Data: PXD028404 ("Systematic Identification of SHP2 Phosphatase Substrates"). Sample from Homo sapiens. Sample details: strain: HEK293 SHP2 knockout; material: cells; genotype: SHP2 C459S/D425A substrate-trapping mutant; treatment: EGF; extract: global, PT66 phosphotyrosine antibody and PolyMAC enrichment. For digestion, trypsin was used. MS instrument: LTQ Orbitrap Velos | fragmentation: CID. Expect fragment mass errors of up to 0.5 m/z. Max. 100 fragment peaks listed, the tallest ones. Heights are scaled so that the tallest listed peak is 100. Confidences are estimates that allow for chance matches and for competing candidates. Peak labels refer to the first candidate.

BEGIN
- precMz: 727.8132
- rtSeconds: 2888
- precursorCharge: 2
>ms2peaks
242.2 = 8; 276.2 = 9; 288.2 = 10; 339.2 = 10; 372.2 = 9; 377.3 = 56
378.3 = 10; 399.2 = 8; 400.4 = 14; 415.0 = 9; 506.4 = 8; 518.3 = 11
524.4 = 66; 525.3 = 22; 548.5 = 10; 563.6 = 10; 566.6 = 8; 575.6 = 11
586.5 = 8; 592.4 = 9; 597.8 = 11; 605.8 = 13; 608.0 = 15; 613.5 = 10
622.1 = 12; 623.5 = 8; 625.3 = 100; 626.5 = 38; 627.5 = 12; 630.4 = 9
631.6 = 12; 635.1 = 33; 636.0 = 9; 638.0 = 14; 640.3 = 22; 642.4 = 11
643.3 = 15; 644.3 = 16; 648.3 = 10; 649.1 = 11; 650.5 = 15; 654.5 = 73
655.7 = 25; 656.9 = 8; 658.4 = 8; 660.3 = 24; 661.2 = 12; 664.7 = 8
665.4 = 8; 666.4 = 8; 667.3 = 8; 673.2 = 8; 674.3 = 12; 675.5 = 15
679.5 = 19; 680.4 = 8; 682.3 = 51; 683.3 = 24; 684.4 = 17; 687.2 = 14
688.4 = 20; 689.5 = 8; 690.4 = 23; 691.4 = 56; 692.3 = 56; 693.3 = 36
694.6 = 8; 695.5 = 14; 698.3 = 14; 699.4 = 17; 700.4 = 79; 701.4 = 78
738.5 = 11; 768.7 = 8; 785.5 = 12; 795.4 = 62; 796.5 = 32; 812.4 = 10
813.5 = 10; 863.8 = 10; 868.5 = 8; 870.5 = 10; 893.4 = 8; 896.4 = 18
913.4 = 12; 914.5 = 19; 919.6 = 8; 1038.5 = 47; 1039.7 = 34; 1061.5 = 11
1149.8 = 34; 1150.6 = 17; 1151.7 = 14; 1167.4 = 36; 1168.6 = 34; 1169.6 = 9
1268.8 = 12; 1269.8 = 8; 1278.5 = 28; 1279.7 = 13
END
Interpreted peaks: y2 276.2, y3 377.3, y4 524.4, y5 625.3, y6 738.5, y7 795.4, y8 1038.5, y9 1167.4, y10++ 635.1, b2 288.2, b4 660.3, y4-H2O 506.4, b3-H2O 399.2, b6-H2O 812.4, b7-H2O 913.4, y3 iso1 378.3, y4 iso1 525.3, y5 iso1 626.5, b4 iso1 661.2, y7 iso1 796.5, y8 iso1 1039.7
Peptide candidates:
* WTEY[Phospho]GLTFTEK (almost certain, 99%)
Modified residues: phosphorylation on Y4; Formula: C65H92N13O23P; Precursor error: -3.3 ppm; Matched intensity: 32%; Measured neutral mass: 1453.612 Da